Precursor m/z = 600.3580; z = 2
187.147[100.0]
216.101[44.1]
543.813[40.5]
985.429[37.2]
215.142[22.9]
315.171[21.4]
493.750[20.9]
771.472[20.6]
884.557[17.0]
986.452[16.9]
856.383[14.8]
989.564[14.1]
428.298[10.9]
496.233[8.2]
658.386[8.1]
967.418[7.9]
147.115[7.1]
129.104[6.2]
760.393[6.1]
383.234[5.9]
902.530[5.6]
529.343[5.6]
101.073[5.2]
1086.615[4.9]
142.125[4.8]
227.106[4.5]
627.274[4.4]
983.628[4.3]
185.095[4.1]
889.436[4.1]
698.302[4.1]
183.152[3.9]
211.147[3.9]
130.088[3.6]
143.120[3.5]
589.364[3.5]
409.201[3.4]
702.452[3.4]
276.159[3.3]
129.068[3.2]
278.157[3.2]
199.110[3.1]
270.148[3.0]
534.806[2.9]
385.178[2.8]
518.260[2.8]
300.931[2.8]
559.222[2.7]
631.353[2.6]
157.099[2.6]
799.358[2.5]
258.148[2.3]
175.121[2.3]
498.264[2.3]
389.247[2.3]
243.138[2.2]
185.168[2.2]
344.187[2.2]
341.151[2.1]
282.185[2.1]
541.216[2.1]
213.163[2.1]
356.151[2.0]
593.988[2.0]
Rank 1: IPSEALTVIEK
Confidence in the match: 99%
Lower-ranked matches: none
Bonds covered: 8 of 10
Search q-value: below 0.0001
Source protein: Dihydrofolate synthase/folylpolyglutamate synthase (MX635_06200, A0AAW8RAU1)
Position in protein: 201-211
Assigned peaks:
- y(1), 147.115
- y(2), 276.159
- y(3), 389.247
- y(5), 589.364
- y(6), 702.452
- y(8), 902.530
- y(9), 989.564
- y(10), 1086.615
- y(10)++, 543.813
- b(2), 211.147
- b(5), 498.264
- y(1)-H2O, 129.104
- y(1)-NH3, 130.088
- y(2)-H2O, 258.148
- y(10)-H2O++, 534.806
- a(2), 183.152
Apparently also in the isolation window: TIEGTAMSMMK, charge 2, m/z 600.29; its peaks: b(2) 215.142, y(2) 278.157, b(3) 344.187, y(3) 409.201, y(4) 496.233, y(5) 627.274, y(7) 799.358, y(8) 856.383, y(9) 985.429

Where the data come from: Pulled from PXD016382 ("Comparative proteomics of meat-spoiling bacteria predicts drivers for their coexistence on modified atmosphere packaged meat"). Sample details: material: bacterial cells; medium: meat simulation medium; time: exponential growth phase. Digestion enzyme: trypsin. Tandem mass spectra were obtained on Q Exactive HF-X by means of HCD fragmentation.